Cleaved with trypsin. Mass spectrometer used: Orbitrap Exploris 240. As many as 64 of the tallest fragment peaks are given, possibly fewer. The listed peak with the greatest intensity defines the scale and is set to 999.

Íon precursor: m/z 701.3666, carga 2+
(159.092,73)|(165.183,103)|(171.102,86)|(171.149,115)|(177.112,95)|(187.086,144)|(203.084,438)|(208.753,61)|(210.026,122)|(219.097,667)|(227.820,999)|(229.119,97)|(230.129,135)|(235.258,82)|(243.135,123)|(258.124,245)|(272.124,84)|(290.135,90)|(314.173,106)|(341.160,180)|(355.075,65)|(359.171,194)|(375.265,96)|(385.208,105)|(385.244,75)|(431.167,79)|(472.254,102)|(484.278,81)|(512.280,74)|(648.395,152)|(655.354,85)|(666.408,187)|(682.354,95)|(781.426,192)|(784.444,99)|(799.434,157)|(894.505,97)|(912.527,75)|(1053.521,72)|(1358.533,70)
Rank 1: AWTLVEVIEAAAE (99%)
Modifications: none | Calculated monoisotopic mass: 1400.7187 Da | Precursor mass error: -0.1 ppm | Intensity explained: 42% | Bond coverage: 7 of 12 | Neutral mass: 1400.719 Da | Order taken from the database: A1-W2, V5-V7, E9-A10, A12-E13
Marked peaks: y(2) 219.097, y(3) 290.135, b(2) 258.124, b(3) 359.171, b(4) 472.254, b(7) 799.434, b(8) 912.527, y(3)-18 272.124, b(3)-18 341.160, b(6)-18 682.354, b(7)-18 781.426, b(8)-18 894.505, a(2) 230.129, int(IEA) 314.173, int(IEAA) 385.208, W immonium 159.092